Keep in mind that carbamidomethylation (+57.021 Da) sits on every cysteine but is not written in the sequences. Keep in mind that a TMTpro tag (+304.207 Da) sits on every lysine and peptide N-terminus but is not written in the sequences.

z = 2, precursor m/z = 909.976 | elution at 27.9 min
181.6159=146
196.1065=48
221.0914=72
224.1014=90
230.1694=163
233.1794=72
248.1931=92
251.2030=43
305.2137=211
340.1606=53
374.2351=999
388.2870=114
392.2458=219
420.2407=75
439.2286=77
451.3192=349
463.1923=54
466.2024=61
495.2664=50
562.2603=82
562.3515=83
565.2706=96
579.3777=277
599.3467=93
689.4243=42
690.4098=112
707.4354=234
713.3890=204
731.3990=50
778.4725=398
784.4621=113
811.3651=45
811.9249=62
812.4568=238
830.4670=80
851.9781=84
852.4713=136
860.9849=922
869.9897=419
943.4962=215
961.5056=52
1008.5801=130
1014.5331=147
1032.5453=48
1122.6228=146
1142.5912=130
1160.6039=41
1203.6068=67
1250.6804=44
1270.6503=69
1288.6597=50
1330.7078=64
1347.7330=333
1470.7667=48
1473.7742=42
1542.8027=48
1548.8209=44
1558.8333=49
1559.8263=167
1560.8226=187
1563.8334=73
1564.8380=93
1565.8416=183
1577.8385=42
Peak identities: y1 +K 451.3192, y2 +Q 579.3777, y3 +Q 707.4354, y4 +A 778.4725, y6 +VM 1008.5801, y7 +N 1122.6228, y8 +Q 1250.6804, y9 +P 1347.7330, b4 811.3651, y2-17 562.3515, y3-18 689.4243, y3-17 690.4098, y9-17 1330.7078, b3-98 599.3467, b4-98 713.3890, b5-98 812.4568, b6-98 943.4962, b7-98 1014.5331, b8-98 1142.5912, b9-98 1270.6503, precursor-98^2 860.9849, int. PQN 340.1606, int. PQNV 439.2286, whole tag 305.2137
Best match: S(ph)PQNVMAQQK
Chance of being right: 99%
Modifications: phosphorylation on S1; Molecular formula: C62[13C]14H130N17[15N]4O25PS; Intensity explained: 50%; Organism: Homo sapiens; Stretches of unproven order: V5-M6

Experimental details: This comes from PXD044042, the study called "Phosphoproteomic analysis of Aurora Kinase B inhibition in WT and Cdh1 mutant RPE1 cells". The sample was taken from Homo sapiens. Sample details: strain: RPE1; material: cells; tmt mix: wild type and Cdh1 mutant, barasertib and untreated. The digesting enzyme was trypsin. Which instrument and fragmentation? Orbitrap Eclipse and HCD.